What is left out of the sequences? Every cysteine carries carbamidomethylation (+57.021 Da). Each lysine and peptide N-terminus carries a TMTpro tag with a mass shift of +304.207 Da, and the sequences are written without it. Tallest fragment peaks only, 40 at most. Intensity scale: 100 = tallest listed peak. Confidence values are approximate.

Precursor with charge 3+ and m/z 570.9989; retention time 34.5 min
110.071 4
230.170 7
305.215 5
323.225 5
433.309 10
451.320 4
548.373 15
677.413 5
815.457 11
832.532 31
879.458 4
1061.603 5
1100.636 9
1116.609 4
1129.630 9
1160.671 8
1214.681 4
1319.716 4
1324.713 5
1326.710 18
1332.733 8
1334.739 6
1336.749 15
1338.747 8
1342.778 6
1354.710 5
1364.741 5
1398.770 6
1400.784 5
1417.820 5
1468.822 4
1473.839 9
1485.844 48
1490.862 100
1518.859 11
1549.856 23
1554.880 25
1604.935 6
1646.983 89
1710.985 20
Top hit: M[Oxidation]VVNDAGRPK
Reliability: 80%
Observed mass: 1709.975 Da
Peaks accounted for: y5 (832.532) | prec (1710.985) | y2 (548.373) | b5-CH4SO (815.457) | y1-H2O (433.309) | y8 (1160.671) | cleaved tag (305.215) | y7 (1061.603) | y1 (451.320) | b5 (879.458)

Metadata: Sample from Rattus norvegicus. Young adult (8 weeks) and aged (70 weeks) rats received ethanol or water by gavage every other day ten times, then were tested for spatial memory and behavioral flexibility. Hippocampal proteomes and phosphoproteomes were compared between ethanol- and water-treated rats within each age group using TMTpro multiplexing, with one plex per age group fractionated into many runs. Experimental condition: material: hippocampus; time: young adult (8 weeks old at start); tmt mix: ethanol gavage and water gavage rats; fraction: 10. The digesting enzyme was trypsin. For these measurements the instrument was Q Exactive HF.